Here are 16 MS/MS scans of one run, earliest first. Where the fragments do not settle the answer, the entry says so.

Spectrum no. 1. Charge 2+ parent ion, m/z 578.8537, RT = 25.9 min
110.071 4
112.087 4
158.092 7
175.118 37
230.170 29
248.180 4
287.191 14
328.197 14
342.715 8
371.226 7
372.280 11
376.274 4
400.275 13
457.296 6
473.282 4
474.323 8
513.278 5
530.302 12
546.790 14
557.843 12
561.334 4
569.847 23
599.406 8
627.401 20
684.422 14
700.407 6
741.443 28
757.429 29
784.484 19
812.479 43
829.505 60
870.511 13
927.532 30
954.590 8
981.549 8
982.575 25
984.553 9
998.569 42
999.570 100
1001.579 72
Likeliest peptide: [TMT6plex]-GLVGGAVAQR
Certainty: low
Could also be: [TMT6plex]-GLVGAGVAQR, very low; [TMT6plex]-GLGVGAVAQR, very low
Fragment assignments for the first candidate:
112.087  imm(R-NH3)
158.092  y1-NH3
175.118  y1
230.170  cleaved tag
287.191  b1
372.280  a2
400.275  b2
473.282  y4
569.847  parent-H2O^2
684.422  b6
757.429  y8
870.511  y9

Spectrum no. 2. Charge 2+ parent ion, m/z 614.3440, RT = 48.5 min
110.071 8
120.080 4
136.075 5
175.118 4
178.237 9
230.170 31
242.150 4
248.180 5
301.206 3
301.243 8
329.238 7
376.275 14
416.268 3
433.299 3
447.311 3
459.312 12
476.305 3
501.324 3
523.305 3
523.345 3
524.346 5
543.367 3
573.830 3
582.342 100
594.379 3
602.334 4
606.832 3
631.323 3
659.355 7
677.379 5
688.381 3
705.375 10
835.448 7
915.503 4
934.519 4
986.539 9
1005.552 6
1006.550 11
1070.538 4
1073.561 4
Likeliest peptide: no confident match

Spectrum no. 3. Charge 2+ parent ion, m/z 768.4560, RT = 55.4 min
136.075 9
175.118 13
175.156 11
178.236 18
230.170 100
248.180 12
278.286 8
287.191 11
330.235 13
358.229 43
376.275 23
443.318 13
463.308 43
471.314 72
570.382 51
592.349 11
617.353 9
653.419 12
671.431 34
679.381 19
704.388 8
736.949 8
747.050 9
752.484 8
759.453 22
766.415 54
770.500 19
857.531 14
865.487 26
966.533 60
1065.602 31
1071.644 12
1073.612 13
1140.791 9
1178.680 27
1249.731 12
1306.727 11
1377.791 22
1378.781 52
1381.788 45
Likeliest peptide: unassigned

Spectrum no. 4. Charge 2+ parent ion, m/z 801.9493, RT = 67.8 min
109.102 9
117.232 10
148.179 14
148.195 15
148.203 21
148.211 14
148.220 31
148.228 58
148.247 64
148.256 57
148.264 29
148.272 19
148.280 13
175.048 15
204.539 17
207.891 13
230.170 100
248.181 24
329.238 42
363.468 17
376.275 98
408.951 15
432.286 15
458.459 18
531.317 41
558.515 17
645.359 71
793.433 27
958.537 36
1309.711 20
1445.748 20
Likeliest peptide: [TMT6plex]-VMANPEQIDK[TMT6plex]
Certainty: medium
Fragment assignments:
230.170  cleaved tag
329.238  b1
376.275  y1
432.286  a2
531.317  b3
645.359  b4
793.433  parent-NH3^2
958.537  y6

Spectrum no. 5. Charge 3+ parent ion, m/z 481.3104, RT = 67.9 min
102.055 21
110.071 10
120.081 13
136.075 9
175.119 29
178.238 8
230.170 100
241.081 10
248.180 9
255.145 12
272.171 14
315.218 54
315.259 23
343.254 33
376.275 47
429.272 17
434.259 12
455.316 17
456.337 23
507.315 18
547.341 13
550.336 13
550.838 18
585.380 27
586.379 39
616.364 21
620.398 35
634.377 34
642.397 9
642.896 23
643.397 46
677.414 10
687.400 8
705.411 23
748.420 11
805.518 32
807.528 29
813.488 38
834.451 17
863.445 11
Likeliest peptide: no reliable match

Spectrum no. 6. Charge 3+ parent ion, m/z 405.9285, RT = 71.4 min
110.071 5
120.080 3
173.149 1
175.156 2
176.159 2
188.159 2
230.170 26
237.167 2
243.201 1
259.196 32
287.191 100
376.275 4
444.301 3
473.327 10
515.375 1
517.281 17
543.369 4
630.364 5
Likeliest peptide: [TMT6plex]-ATDILPK[TMT6plex]
Certainty: medium
Fragment assignments:
230.170  cleaved tag
237.167  y2^2
376.275  y1
473.327  y2
517.281  b3
630.364  b4

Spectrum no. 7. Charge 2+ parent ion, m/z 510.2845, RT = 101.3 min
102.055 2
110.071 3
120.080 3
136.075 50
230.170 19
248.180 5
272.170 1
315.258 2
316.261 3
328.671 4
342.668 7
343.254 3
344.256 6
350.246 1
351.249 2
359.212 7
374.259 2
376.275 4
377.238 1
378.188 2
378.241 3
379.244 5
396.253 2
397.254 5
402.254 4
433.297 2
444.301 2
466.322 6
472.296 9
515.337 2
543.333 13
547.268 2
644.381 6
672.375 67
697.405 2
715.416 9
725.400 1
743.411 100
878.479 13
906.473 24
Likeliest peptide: no reliable match

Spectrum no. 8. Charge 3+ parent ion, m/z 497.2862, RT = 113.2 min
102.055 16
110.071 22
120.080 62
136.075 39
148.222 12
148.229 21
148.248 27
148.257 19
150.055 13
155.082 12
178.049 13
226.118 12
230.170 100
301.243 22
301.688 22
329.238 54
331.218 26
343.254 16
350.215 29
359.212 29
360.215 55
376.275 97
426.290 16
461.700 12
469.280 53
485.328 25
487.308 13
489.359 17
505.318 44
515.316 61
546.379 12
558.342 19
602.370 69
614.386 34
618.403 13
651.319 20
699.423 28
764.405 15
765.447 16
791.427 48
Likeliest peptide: [TMT6plex]-NAQTFPPEK[TMT6plex]
Certainty: low
Fragment assignments:
102.055  imm(E)
120.080  imm(F)
230.170  cleaved tag
301.688  y3^2
350.215  y4^2
376.275  y1
487.308  y2-H2O
505.318  y2
515.316  a3
602.370  y3
699.423  y4
791.427  b5

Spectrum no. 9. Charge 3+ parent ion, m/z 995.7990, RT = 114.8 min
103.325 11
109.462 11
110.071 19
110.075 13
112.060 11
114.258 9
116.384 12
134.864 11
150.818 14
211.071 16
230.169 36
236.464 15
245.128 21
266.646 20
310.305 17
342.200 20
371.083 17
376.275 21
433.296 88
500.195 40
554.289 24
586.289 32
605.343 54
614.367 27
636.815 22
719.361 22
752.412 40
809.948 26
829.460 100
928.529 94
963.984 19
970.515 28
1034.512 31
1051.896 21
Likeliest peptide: unassigned

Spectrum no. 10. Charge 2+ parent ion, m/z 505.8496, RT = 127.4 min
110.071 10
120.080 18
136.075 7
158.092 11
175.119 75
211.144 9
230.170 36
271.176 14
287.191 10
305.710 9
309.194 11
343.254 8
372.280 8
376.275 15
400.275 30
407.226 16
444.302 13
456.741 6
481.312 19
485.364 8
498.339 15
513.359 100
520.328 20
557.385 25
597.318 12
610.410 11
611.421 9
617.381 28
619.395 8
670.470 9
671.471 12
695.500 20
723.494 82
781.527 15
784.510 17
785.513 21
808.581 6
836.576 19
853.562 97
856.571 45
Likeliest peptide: [TMT6plex]-GLLPLLR
Certainty: fairly high
Mods: a TMT 6/10/11-plex tag on the N-terminus
Elemental formula: C45[13C]4H88N11[15N]O10
Precursor mass error: -0.4 ppm
Fragment assignments:
158.092  y1-NH3
175.119  y1
211.144  int(LP)
230.170  cleaved tag
271.176  y2-NH3
287.191  b1
372.280  a2
400.275  b2
481.312  y4-NH3
485.364  a3
498.339  y4
513.359  b3
610.410  b4
611.421  y5
695.500  a5
723.494  b5
808.581  a6
836.576  b6

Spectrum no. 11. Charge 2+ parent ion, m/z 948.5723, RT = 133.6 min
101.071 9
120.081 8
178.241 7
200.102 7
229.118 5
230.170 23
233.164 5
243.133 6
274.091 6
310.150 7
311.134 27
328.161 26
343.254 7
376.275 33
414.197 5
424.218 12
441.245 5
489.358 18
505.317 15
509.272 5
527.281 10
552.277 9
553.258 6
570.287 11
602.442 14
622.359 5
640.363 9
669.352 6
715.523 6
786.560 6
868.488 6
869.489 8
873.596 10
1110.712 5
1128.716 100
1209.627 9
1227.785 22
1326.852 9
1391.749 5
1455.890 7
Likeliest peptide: no reliable match

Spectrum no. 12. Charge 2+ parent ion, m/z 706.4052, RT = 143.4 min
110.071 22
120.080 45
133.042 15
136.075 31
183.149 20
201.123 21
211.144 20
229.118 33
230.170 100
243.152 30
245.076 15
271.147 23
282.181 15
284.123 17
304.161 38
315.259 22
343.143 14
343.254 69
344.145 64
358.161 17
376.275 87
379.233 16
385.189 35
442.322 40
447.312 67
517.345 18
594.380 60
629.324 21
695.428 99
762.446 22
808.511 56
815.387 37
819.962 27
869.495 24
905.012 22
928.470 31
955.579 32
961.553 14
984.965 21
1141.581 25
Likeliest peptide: not identified

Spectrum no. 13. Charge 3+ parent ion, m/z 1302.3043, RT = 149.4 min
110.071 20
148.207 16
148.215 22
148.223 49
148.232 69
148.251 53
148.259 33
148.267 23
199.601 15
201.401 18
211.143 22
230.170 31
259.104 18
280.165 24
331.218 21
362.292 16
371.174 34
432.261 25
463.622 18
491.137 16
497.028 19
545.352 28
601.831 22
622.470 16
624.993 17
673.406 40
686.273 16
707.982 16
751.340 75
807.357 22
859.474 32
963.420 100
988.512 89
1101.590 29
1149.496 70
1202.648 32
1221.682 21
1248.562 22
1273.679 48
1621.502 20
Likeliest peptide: unknown

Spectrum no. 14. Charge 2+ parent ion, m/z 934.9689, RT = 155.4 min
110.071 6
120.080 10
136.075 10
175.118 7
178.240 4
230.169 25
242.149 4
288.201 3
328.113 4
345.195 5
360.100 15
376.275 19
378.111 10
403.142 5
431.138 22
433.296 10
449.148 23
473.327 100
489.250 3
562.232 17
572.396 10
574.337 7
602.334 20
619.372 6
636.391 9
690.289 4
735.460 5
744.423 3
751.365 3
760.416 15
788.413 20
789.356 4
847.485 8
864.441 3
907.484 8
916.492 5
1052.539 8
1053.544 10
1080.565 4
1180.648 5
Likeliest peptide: unidentified

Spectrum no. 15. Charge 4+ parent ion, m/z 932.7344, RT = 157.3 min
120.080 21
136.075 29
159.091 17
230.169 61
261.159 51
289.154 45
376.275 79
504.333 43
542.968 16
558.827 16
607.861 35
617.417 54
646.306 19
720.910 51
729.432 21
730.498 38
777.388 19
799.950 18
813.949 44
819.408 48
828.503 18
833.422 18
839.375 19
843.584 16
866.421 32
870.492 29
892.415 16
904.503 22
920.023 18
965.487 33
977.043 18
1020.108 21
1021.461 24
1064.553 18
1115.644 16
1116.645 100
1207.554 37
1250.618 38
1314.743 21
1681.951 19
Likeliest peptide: not identified

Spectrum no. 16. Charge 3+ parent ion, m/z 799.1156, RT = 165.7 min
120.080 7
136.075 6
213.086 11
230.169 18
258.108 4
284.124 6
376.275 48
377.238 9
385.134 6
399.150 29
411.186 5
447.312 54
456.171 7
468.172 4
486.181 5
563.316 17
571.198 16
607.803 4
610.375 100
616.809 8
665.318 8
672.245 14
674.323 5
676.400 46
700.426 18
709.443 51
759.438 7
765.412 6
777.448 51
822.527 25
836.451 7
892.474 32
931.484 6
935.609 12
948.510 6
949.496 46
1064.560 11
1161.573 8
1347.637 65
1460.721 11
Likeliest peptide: unassigned

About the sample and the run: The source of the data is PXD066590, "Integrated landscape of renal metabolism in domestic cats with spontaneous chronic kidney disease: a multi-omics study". The material is from Felis catus. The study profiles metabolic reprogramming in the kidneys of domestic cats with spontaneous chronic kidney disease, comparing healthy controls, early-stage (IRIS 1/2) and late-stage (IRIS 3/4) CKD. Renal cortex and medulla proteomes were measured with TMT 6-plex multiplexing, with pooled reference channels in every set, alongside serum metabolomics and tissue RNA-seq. Sample details: material: kidney cortex. The proteins were cleaved with trypsin. Spectra from Orbitrap Fusion Lumos.